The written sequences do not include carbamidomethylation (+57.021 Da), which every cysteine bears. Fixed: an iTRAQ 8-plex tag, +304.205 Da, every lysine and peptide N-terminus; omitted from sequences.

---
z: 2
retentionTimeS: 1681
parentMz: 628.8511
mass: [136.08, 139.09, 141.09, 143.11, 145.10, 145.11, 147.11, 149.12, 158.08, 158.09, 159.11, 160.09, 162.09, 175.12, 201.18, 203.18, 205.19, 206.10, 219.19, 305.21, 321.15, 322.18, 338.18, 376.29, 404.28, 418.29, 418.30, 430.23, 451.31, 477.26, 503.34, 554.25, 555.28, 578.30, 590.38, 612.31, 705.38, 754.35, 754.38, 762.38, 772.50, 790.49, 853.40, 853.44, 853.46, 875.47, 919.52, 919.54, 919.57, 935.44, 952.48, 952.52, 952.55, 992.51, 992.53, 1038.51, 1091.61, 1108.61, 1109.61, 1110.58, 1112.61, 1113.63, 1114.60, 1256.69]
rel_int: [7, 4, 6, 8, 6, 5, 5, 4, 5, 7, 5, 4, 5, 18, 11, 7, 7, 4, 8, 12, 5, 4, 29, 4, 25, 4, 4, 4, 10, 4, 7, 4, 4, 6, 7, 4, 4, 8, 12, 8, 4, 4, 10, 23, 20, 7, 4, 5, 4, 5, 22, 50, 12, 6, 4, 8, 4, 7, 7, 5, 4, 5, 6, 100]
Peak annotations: y2 (338.18) | b1 (404.28) | y7 (853.44) | y1 (175.12) | tag ion (305.21) | y6 (754.38) | imm. Y (136.08) | y1-NH3 (158.09) | b3 (590.38) | y2-NH3 (321.15) | b6 (919.54) | y4 (554.25) | b5 (790.49) | a1 (376.29)
Potential peptides:
1) VVSLSEYR, 90%
Modified residues: only the fixed ones
Calculated mass: 1255.7079 Da
Intensity explained: 26%
Protein match: Nucleolar protein 56 (NOP56, A0ABI7Z0S6)
Protein positions: 271-278
Organism: Felis catus
Neutral mass: 1255.688 Da
Residues whose order the peaks leave open: none

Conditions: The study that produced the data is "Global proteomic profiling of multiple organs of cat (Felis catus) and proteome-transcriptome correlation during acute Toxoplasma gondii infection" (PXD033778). The sample was taken from Felis catus. For digestion, trypsin was used. MS instrument: TripleTOF 5600.